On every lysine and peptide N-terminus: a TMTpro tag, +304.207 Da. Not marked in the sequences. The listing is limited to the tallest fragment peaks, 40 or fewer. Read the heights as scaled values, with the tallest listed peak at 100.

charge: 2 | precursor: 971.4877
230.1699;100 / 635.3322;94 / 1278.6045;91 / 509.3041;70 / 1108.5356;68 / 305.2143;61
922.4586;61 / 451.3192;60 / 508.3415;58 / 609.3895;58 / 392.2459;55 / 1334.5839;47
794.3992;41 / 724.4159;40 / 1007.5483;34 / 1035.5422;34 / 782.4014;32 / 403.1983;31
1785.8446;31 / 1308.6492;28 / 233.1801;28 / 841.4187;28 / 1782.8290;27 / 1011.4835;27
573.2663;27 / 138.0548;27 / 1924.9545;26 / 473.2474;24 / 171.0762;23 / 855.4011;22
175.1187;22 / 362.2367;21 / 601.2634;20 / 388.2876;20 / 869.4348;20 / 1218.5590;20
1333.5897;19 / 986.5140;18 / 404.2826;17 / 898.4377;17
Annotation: 451.3192 = y1 +K, 508.3415 = y2 +G, 609.3895 = y3 +T, 724.4159 = y4 +D, 986.5140 = y6 +FD, 392.2459 = b1 +S, 635.3322 = b3 +QD, 782.4014 = b4 +F, 869.4348 = b5 +S, 1218.5590 = b8 +SFD, 1333.5897 = b9 +D, 305.2143 = intact tag
Candidate: SQDFSSFDDTGK
Confidence: secure, 99%
Modified residues: only the fixed ones
Monoisotopic mass: 1940.9613 Da
Error: -0.2 ppm
Protein match: Protein NEDD1 (Nedd1, P33215)
Protein positions: 392-403
Taxon: Mus musculus
Neutral mass: 1940.961 Da

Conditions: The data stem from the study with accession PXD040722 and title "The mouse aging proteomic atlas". Species sampled: Mus musculus. Experimental condition: strain: C57BL/6J; genotype: wild type; mixed in run: ages 6, 15, 24 and 30 months. Proteins were digested with trypsin. Spectrometer: Orbitrap Fusion Lumos.